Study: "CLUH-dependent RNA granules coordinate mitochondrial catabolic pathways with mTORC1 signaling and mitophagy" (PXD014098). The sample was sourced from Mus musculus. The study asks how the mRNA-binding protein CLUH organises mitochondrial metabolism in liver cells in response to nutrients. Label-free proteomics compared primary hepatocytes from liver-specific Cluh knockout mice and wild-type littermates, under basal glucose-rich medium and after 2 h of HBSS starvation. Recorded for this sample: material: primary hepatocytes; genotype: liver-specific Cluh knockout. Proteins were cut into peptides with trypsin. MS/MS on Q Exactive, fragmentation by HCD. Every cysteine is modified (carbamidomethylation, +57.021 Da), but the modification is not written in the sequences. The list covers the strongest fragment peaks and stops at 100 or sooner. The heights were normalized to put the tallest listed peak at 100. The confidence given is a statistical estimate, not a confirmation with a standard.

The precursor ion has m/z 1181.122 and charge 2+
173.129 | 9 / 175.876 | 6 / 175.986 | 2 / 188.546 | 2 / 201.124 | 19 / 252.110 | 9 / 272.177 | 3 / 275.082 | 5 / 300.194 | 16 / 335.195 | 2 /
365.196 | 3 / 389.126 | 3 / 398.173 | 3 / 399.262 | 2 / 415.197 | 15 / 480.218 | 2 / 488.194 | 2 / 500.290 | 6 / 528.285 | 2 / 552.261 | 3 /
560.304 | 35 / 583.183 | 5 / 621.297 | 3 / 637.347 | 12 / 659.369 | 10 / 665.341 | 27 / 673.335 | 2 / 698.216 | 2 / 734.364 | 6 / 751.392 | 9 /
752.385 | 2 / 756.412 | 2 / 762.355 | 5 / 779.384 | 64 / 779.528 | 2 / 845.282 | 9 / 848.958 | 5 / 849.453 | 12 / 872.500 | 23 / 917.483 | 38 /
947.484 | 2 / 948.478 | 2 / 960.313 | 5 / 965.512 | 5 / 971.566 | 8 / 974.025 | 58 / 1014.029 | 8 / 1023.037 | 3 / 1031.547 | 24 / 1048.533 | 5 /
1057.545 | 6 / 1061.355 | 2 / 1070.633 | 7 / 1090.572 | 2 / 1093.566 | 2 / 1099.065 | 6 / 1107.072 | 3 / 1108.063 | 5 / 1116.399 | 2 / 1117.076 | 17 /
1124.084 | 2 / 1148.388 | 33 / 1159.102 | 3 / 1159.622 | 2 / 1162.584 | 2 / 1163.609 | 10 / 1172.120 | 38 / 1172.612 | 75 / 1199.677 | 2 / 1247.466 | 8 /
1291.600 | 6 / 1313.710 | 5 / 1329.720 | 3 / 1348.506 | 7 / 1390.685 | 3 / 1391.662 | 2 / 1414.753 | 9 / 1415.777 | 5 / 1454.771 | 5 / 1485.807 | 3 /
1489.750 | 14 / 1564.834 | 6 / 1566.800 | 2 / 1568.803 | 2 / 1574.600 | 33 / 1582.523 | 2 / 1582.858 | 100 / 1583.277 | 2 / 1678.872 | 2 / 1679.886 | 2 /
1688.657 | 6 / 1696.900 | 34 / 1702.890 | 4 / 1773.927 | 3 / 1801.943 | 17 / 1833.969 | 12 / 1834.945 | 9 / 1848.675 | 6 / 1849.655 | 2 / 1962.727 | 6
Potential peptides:
1) WIDIHNPATNEVVGRVPQSTK, probability 99%
Modified residues: none; Formula: C104H165N31O32; Calculated mass: 2360.2237 Da; Protein match: Methylmalonate-semialdehyde/malonate-semialdehyde dehydrogenase [acylating], mitochondrial (Aldh6a1, Q9EQ20); Protein's organism: Mus musculus; Neutral mass: 2360.229 Da; Order not shown by the fragments: W1-I2, G14-R15, P17-Q18
Peak identities:
| m/z | ion |
|---|---|
| 252.110 | int(HN) |
| 272.177 | a2 |
| 335.195 | y3 |
| 365.196 | int(IHN) |
| 415.197 | b3 |
| 480.218 | int(DIHN) |
| 500.290 | a4 |
| 528.285 | b4 |
| 560.304 | y5 |
| 637.347 | a5 |
| 659.369 | y6 |
| 665.341 | b5 |
| 751.392 | a6 |
| 762.355 | b6-NH3 |
| 779.384 | b6 |
| 848.958 | y16²⁺ |
| 872.500 | y8 |
| 917.483 | y17²⁺ |
| 947.484 | b8 |
| 965.512 | y18-NH3²⁺ |
| 971.566 | y9 |
| 974.025 | y18²⁺ |
| 1014.029 | b18²⁺ |
| 1023.037 | y19-NH3²⁺ |
| 1031.547 | y19²⁺ |
| 1048.533 | b9 |
| 1057.545 | b19²⁺ |
| 1070.633 | y10 |
| 1099.065 | b20-H2O²⁺ |
| 1108.063 | b20²⁺ |
| 1162.584 | b10 |
| 1172.120 | p-H2O²⁺ |
| 1172.612 | p-NH3²⁺ |
| 1199.677 | y11 |
| 1291.600 | b11 |
| 1313.710 | y12 |
| 1390.685 | b12 |
| 1414.753 | y13 |
| 1485.807 | y14 |
| 1489.750 | b13 |
| 1564.834 | y15-H2O |
| 1582.858 | y15 |
| 1678.872 | y16-H2O |
| 1679.886 | y16-NH3 |
| 1696.900 | y16 |
| 1702.890 | b15 |
| 1801.943 | b16 |
| 1833.969 | y17 |